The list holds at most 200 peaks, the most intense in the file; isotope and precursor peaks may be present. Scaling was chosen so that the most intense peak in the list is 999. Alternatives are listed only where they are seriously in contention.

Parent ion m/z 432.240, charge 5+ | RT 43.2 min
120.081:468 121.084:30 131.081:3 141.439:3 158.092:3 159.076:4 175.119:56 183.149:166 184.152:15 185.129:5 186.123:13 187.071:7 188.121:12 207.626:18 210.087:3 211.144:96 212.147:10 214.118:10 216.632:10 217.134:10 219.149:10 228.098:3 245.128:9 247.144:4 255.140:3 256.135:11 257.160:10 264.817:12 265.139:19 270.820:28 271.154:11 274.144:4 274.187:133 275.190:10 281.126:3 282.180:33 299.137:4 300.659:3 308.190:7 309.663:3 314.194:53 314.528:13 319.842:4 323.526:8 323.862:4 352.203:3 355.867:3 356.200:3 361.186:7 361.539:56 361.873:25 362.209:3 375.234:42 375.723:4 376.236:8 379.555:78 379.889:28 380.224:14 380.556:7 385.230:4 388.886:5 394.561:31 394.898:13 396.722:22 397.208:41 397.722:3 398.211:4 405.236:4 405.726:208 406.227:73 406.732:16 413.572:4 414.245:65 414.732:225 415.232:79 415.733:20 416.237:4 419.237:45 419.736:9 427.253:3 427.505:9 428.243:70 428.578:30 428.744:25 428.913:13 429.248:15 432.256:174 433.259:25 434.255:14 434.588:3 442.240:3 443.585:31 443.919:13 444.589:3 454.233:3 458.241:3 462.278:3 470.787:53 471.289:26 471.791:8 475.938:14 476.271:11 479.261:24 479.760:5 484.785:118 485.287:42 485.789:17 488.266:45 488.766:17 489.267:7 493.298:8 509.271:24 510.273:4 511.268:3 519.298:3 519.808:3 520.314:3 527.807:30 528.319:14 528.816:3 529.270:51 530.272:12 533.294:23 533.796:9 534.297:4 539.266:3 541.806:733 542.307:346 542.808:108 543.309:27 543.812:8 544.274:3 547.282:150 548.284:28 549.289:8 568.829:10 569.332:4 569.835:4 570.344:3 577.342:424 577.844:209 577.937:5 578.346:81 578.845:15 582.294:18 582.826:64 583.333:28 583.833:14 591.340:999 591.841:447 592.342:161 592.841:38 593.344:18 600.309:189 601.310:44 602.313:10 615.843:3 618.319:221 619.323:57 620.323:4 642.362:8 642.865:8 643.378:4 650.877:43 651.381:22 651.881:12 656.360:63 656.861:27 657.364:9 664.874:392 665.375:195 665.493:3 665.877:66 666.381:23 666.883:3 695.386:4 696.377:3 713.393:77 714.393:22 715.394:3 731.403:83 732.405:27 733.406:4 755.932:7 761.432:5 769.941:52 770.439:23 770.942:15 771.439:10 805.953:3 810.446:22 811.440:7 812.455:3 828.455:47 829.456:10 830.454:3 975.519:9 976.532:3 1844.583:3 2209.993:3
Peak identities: 175.119 y1 | 274.187 y2 | 375.234 y3 | 188.121 y3^2 | 216.632 y4^2 | 547.282 y5 | 274.144 y5^2 | 618.319 y6 | 309.663 y6^2 | 731.403 y7 | 828.455 y8 | 414.732 y8^2 | 975.519 y9 | 488.266 y9^2 | 414.245 b3 | 207.626 b3^2 | 570.344 b4 | 428.243 b7^2 | 484.785 b8^2 | 323.526 b8^3 | 541.806 b9^2 | 361.539 b9^3 | 591.340 b10^2 | 394.561 b10^3 | 664.874 b11^2 | 443.585 b11^3 | 713.393 b12^2 | 475.938 b12^3 | 769.941 b13^2 | 158.092 y1-NH3 | 257.160 y2-NH3 | 529.270 y5-H2O | 265.139 y5-H2O^2 | 600.309 y6-H2O | 300.659 y6-H2O^2 | 810.446 y8-H2O | 405.726 y8-H2O^2 | 479.261 y9-H2O^2 | 642.362 y12-H2O^2 | 375.723 b6-H2O^2 | 419.237 b7-H2O^2 | 533.294 b9-NH3^2 | 582.826 b10-NH3^2 | 656.360 b11-NH3^2 | 761.432 b13-NH3^2 | 131.081 int(GT-CO) | 159.076 int(GT) | 183.149 int(PL-CO) | 185.129 int(LA) | 186.123 int(NV-CO) | 187.071 int(AD) | 211.144 int(PL) | 214.118 int(NV) | 217.134 int(FP-CO) | 219.149 int(VF-CO) | 245.128 int(FP) | 247.144 int(VF) | 282.180 int(PLA) | 361.186 int(NVF) | 397.208 int(PLAD) | 429.248 int(FPLA) | 442.240 int(RPTS) | 458.241 int(NVFP) | 120.081 immonium F | 121.084 immonium F iso1 | 184.152 int(PL-CO) iso1 | 212.147 int(PL) iso1 | 275.190 y2 iso1 | 323.862 b8^3 iso1 | 361.873 b9^3 iso1 | 362.209 b9^3 iso2 | 376.236 y3 iso1 | 394.898 b10^3 iso1 | 398.211 int(PLAD) iso1 | 406.227 y8-H2O^2 iso1 | 406.732 y8-H2O^2 iso2 | 415.232 y8^2 iso1 | 415.733 y8^2 iso2 | 416.237 y8^2 iso3 | 419.736 b7-H2O^2 iso1 | 428.744 b7^2 iso1 | 443.919 b11^3 iso1 | 476.271 b12^3 iso1 | 479.760 y9-H2O^2 iso1 | 485.287 b8^2 iso1 | 485.789 b8^2 iso2 | 488.766 y9^2 iso1 | 489.267 y9^2 iso2 | 530.272 y5-H2O iso1 | 533.796 b9-NH3^2 iso1 | 534.297 b9-NH3^2 iso2 | 542.307 b9^2 iso1 | 542.808 b9^2 iso2 | 543.309 b9^2 iso3 | 548.284 y5 iso1 | 549.289 y5 iso2 | 583.333 b10-NH3^2 iso1 | 583.833 b10-NH3^2 iso2 | 591.841 b10^2 iso1 | 592.342 b10^2 iso2 | 592.841 b10^2 iso3 | 601.310 y6-H2O iso1 | 602.313 y6-H2O iso2 | 619.323 y6 iso1 | 620.323 y6 iso2 | 642.865 y12-H2O^2 iso1 | 656.861 b11-NH3^2 iso1 | 657.364 b11-NH3^2 iso2 | 665.375 b11^2 iso1 | 665.877 b11^2 iso2 | 666.381 b11^2 iso3 | 732.405 y7 iso1 | 733.406 y7 iso2 | 770.439 b13^2 iso1 | 770.942 b13^2 iso2 | 771.439 b13^2 iso3 | 829.456 y8 iso1 | 830.454 y8 iso2
Candidate: RKERPTSLNVFPLADGTVR selected as M+1 - fairly confident, 90%
Modified residues: none; Calculated mass: 2155.1862 Da; Bonds covered: 14 of 18; Protein match: C-Jun-amino-terminal kinase-interacting protein 3 (MAPK8IP3, Q9UPT6); Position in protein: 201-219; Taxon: Homo sapiens; Precursor neutral mass: 2156.164 Da (M+1 peak); Stretches of unproven order: R1-E3, P5-S7

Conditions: Sample organism: Homo sapiens. enzyme=trypsin. Fragmentation used: HCD.